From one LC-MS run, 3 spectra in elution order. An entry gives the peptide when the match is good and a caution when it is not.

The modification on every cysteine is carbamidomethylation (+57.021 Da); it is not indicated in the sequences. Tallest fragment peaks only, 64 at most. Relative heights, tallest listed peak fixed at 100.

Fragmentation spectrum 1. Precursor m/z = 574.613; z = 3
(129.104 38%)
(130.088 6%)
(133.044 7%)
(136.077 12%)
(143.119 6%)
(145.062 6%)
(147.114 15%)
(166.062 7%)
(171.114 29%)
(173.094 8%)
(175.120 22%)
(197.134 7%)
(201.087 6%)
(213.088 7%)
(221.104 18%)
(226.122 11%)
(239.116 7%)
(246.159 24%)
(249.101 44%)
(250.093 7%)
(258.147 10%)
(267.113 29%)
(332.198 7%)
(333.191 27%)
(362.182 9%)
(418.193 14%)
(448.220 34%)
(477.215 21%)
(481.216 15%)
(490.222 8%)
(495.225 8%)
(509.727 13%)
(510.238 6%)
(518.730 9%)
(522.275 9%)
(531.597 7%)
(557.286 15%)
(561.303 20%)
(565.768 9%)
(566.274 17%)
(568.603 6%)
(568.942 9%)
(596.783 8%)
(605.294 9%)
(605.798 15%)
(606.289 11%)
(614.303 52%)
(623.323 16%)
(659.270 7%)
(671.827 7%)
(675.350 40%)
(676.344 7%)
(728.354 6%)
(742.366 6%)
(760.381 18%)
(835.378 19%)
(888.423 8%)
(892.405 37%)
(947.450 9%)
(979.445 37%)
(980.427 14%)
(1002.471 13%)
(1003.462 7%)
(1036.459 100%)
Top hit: EHLDPQNQHTFEAR (0.99)
Cleavage: one end was not made by the enzyme
What each peak is:
175.120  y1
246.159  y2
522.275  y4
623.323  y5
760.381  y6
888.423  y7
1002.471  y8
565.768  y9^2
614.303  y10^2
671.827  y11^2
728.354  y12^2
531.597  y13^3
267.113  b2
495.225  b4
605.294  y5-H2O
606.289  y5-NH3
742.366  y6-H2O
605.798  y10-NH3^2
249.101  b2-H2O
362.182  b3-H2O
477.215  b4-H2O
239.116  a2
568.603  precursor-H2O^3
568.942  precursor-NH3^3
481.216  int NQHT

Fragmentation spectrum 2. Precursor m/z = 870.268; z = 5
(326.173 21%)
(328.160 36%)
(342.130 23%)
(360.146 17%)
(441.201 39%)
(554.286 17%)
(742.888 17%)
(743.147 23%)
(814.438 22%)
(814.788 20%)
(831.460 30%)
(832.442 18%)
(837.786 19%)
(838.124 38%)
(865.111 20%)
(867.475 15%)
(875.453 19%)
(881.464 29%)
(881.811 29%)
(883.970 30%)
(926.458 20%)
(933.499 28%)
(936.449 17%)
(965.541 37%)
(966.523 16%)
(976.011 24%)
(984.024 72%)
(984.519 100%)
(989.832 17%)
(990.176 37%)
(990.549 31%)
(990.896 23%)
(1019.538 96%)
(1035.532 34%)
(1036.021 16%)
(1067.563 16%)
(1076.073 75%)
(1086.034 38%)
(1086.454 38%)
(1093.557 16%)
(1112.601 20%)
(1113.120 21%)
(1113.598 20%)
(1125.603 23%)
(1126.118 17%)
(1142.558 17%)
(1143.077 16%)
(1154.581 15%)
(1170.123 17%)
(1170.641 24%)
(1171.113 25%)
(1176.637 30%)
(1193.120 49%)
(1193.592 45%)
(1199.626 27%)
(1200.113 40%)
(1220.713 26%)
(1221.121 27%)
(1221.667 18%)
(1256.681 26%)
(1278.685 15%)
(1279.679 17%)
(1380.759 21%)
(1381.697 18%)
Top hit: NNVVSVNKEPVAEPDIMATNGVVHVITNVLQPPAN(+0.98)RPQER (0.20); or NNVVSVNKEPVAEPDIMATNGVVHVITN(+0.98)VLQPPANRPQER (0.10); or NNVVSVNKEPVAEPDIMATN(+0.98)GVVHVITNVLQPPANRPQER (0.05); or NNVVSVNKEPVAEPDIMATNGVVHVITNVLQ(+0.98)PPANRPQER (0.05); or something else (0.60)
What each peak is under the best match:
1193.592  y10
867.475  y15^2
1113.120  y20^2
1170.123  y21^2
837.786  y23^3
881.464  y24^3
1278.685  y35^3
328.160  b3
984.519  b9
1076.073  y19-NH3^2
326.173  int EPV
342.130  int EPD
838.124  y23^3+i

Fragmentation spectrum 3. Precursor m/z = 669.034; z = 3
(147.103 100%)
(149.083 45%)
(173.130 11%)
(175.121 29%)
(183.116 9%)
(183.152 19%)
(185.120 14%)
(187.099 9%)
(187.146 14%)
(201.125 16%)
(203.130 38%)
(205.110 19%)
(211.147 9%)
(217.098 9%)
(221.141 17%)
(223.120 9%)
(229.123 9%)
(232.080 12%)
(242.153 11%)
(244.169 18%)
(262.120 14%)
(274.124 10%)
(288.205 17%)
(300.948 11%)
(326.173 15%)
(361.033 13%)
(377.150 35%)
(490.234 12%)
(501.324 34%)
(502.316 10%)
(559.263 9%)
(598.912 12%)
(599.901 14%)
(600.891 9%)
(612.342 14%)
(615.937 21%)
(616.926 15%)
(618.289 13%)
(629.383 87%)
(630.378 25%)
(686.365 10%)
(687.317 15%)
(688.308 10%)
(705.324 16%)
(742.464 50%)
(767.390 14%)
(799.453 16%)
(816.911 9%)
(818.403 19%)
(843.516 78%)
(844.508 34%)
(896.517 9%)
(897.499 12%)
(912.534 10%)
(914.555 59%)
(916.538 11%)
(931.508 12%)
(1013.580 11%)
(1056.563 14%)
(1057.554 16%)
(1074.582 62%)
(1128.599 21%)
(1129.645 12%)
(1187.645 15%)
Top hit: FNDLQSLLCATLQNVLR (0.99)
Cleavage: one end was not made by the enzyme
What each peak is:
175.121  y1
288.205  y2
501.324  y4
629.383  y5
742.464  y6
843.516  y7
914.555  y8
1074.582  y9
1187.645  y10
262.120  b2
377.150  b3
490.234  b4
618.289  b5
705.324  b6
818.403  b7
931.508  b8
612.342  y5-NH3
1056.563  y9-H2O
1057.554  y9-NH3
687.317  b6-H2O
688.308  b6-NH3
173.130  int SL-CO
183.116  int SL-H2O
201.125  int SL
242.153  int LQ
274.124  int LC

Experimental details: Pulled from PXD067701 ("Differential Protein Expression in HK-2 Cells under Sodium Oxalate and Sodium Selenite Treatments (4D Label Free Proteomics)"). organism=Homo sapiens. Human proximal tubular HK-2 cells were exposed to sodium oxalate (with sodium selenite also studied) to investigate oxalate-induced injury and ferroptosis by label-free proteomics. These runs hold untreated HK-2 cells and sodium oxalate-treated cells, three replicates each. Experimental condition: strain: HK-2; material: cells; treatment: sodium oxalate. The peptides come from proteins digested with trypsin. Acquisition details: instrument Q Exactive, fragmentation HCD.